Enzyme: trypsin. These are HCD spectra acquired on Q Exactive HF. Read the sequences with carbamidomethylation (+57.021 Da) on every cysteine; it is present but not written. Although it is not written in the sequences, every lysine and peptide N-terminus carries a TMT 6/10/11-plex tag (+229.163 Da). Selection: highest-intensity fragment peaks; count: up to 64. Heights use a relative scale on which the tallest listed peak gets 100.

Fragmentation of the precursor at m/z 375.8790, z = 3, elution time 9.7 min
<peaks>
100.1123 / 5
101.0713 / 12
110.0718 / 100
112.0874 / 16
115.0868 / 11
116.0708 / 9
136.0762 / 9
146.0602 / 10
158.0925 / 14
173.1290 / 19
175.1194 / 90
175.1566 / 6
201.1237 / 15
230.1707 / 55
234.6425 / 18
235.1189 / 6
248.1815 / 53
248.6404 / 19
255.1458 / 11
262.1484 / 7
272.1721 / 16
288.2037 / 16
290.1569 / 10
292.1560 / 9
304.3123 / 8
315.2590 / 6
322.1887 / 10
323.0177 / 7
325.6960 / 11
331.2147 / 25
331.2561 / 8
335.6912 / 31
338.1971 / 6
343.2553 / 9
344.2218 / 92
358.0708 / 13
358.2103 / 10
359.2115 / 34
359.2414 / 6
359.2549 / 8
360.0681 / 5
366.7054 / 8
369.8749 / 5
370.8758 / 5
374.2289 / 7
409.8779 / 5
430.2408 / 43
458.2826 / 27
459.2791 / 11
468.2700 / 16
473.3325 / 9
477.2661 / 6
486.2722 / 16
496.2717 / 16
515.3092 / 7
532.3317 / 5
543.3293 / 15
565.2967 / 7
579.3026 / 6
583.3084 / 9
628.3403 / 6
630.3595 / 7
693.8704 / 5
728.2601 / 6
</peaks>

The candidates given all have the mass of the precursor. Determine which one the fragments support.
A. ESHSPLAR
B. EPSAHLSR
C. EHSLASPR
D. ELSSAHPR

C: EHSLASPR. The counts of b and y ions that match are 6 for A, 4 for B, 10 for C and 3 for D.

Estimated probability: 95%
Assigned peaks:
m/z 110.0718: immonium H
m/z 112.0874: immonium R-NH3
m/z 158.0925: y1-NH3
m/z 173.1290: SL-CO internal
m/z 175.1194: y1
m/z 201.1237: SL internal
m/z 230.1707: cleaved tag
m/z 248.6404: b2++
m/z 255.1458: y2-NH3
m/z 272.1721: y2
m/z 292.1560: b3++
m/z 331.2147: a1
m/z 359.2115: b1
m/z 369.8749: precursor-H2O+++
m/z 430.2408: y4
m/z 496.2717: b2
m/z 543.3293: y5
m/z 565.2967: b3-H2O
m/z 583.3084: b3
m/z 630.3595: y6